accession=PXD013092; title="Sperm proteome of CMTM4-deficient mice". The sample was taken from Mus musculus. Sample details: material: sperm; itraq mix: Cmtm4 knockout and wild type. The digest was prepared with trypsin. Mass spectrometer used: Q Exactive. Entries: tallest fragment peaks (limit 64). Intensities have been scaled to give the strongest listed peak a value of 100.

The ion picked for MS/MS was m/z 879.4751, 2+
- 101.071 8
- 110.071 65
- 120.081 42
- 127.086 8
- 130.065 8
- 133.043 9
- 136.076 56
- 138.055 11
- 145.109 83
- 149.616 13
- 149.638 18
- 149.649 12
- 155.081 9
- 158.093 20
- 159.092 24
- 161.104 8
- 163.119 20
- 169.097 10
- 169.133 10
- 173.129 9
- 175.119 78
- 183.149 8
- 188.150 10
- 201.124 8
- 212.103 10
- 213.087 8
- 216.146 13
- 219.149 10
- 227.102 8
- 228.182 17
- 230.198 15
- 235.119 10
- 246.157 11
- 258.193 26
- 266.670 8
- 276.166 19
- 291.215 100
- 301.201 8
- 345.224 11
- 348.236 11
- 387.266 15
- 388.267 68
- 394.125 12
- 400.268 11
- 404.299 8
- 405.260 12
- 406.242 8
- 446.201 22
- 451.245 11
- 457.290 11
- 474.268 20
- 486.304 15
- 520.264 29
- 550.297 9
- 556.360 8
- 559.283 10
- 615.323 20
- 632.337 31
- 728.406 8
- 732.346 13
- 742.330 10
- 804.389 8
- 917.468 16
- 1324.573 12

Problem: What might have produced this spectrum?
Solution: (itraq4)-INENLIINTDELGR, probability 0.99

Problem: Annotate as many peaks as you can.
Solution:
145.109 → intact tag
158.093 → y1-NH3
175.119 → y1
230.198 → a1
258.193 → b1
345.224 → y3
474.268 → y4
615.323 → b4
728.406 → b5
804.389 → y7
917.468 → y8

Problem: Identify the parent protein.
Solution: T-complex protein 1 subunit alpha (Tcp1, P11983), residues 132 to 145.

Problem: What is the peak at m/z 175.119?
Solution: m/z 175.119 is y1: the last residue (R), charge 1+.

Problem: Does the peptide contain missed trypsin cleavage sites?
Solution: No missed sites.

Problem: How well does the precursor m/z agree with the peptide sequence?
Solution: Referenced to the computed m/z of 879.4793, the error is -4.8 ppm.